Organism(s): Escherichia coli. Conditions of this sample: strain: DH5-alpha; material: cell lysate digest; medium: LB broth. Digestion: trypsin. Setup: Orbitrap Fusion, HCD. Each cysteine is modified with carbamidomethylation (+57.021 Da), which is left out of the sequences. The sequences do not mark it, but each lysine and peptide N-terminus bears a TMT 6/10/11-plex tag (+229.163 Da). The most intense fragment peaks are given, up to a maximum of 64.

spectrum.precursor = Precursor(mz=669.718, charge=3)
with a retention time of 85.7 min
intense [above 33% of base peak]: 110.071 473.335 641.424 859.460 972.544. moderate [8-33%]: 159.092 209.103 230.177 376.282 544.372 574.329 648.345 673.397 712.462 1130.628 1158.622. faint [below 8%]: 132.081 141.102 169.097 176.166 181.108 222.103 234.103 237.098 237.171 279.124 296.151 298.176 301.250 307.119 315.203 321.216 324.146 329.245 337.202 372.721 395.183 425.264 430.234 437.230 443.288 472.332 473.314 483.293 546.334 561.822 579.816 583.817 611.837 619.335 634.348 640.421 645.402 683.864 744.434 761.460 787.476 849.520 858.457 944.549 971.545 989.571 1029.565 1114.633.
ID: VNMVADLWHAPAPK
Certainty: confident
Other possibilities: none close
Calculated mass: 2006.1177 Da
Matched intensity: 86%
Precursor neutral mass: 2006.132 Da
Specificity: one end was not made by the enzyme
Residues the ladder does not order: none
Ions assigned: imm(H) = 110.071; AP-28 internal = 141.102; imm(W) = 159.092; AP internal = 169.097; HA-28 internal = 181.108; HA internal = 209.103; y2(2+) = 237.171; WH-28 internal = 296.151; a1 = 301.250; y4(2+) = 321.216; WH internal = 324.146; b1 = 329.245; y1 = 376.282; y6(2+) = 425.264; b2 = 443.288; y2 = 473.335; y3 = 544.372; a3 = 546.334; b3 = 574.329; y4 = 641.424; a4 = 645.402; b9(2+) = 648.345; b4 = 673.397; b10(2+) = 683.864; y5 = 712.462; b5 = 744.434; y6 = 849.520; b6 = 859.460; a7 = 944.549; b7 = 972.544; a8 = 1130.628; b8 = 1158.622